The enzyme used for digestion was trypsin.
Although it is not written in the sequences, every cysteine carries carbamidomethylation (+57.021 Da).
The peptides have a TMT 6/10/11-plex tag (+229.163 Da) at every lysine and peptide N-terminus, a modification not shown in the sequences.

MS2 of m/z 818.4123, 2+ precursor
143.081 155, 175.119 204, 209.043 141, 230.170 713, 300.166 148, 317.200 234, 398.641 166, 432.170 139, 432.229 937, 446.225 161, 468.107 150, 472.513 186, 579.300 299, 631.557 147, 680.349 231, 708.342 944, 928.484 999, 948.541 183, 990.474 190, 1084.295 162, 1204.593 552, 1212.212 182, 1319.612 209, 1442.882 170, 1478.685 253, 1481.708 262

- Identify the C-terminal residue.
  That is arginine (R).

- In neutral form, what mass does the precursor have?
  That works out to 1634.810 Da: (m/z − 1.00728) × 2.

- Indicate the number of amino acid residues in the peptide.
  Length: 13 residues.

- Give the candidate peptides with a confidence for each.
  {"SDFEPQGLSEAAR": 0.99}

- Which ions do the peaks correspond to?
  143.081: AA internal, 175.119: y1, 230.170: whole tag, 300.166: y3-NH3, 317.200: b1, 432.229: b2, 579.300: b3, 680.349: a4, 708.342: b4, 928.484: y9, 990.474: b7, 1204.593: y11